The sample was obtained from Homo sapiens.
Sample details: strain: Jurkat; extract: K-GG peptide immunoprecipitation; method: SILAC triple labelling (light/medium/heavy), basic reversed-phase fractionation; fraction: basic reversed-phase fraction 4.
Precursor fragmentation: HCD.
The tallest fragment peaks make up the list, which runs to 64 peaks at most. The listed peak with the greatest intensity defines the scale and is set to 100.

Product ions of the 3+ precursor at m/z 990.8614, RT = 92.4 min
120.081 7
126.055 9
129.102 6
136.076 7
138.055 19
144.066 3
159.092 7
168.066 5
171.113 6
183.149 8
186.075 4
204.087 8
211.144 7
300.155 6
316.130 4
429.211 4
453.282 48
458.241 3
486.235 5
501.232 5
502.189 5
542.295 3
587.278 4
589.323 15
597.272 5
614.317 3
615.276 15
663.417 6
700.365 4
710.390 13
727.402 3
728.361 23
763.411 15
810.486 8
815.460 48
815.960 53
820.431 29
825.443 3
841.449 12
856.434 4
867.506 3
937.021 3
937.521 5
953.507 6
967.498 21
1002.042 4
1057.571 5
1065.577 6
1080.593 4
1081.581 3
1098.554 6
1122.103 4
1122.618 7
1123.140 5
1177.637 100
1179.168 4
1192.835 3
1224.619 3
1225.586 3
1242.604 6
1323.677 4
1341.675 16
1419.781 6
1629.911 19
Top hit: IGEWELIQESGVPLKPLFGPGYTGIRN
Match confidence: 85%
Other contenders: other, 15%
Modified residues: none
Chemical formula: C138H212N34O39
Calculated monoisotopic mass: 2969.5651 Da
Mass error: -0.9 ppm
Bond coverage: 10 of 26
From protein: Ubiquitin carboxyl-terminal hydrolase 5 (USP5, P45974)
Location: 304-330
Taxon: Homo sapiens
Neutral mass: 2969.562 Da
Labelled peaks: y13 (1419.781), y13++ (710.390), y15 (1629.911), y15++ (815.460), y18++ (937.021), y20++ (1065.577), y21++ (1122.103), b2 (171.113), b3 (300.155), b4 (486.235), b5 (615.276), b6 (728.361), b7 (841.449), b9 (1098.554), b11 (1242.604), b12 (1341.675), b5-H2O (597.272), b11-NH3 (1225.586), b12-H2O (1323.677), a4 (458.241), a6 (700.365), internal-WEL (429.211), internal-WELI (542.295), Imm-F (120.081), Imm-Y (136.076), Imm-W (159.092), y15++ isotope (815.960), y18++ isotope (937.521)